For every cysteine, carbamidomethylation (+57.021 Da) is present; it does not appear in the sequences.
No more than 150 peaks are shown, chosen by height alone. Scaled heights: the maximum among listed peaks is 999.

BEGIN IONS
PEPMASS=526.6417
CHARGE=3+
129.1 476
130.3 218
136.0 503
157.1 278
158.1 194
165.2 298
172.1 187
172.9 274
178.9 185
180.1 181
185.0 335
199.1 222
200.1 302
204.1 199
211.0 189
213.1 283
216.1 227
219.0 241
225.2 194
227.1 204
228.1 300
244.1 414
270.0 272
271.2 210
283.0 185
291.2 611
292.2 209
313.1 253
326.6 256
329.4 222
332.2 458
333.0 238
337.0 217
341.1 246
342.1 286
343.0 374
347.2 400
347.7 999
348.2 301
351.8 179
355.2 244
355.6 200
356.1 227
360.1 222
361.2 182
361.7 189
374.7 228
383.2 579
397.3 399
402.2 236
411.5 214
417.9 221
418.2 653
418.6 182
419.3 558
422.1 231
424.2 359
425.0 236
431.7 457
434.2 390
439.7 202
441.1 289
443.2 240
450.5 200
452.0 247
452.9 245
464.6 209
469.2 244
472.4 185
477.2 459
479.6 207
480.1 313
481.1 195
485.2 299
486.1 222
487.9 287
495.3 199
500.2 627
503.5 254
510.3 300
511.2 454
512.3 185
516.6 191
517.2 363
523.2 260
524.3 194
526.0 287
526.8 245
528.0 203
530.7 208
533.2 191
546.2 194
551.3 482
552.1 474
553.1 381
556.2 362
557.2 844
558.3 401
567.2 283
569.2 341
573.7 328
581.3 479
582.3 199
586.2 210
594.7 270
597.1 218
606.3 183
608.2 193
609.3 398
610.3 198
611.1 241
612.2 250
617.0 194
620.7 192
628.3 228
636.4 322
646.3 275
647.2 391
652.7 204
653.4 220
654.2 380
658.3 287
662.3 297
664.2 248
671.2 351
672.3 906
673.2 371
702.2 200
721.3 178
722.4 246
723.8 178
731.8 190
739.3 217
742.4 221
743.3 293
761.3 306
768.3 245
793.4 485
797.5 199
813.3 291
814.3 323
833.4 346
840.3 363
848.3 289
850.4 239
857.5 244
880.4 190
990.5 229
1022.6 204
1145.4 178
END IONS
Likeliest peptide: NRKPIIAIDGPAGAGK
Assignment confidence: secure
Lower-ranked matches: none
Formula: C69H120N22O20
Calculated monoisotopic mass: 1576.9049 Da
Matched intensity: 18%
Bond coverage: 10 of 15
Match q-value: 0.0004
Organism: Trichodesmium erythraeum
Measured neutral mass: 1576.903 Da
Residues the ladder does not order: N1-R2, P4-I5, P11-A12, G13-A14, G15-K16
Assignments:
- 204.1: y2
- 332.2: y4
- 500.2: y6
- 557.2: y7
- 672.3: y8
- 654.2: y14++
- 136.0: b2++
- 200.1: b3++
- 609.3: b5
- 722.4: b6
- 361.7: b6++
- 793.4: b7
- 397.3: b7++
- 511.2: b9++
- 129.1: y1-H2O
- 558.3: y7 isotope
- 610.3: b5 isotope
- 673.2: y8 isotope

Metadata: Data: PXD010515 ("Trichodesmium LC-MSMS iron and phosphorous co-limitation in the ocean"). Organism: Trichodesmium erythraeum IMS101. The sample: strain: IMS101. Proteins were subjected to digestion with trypsin. The instrument in this experiment was Orbitrap Fusion. Fragment tolerance: 0.5 m/z.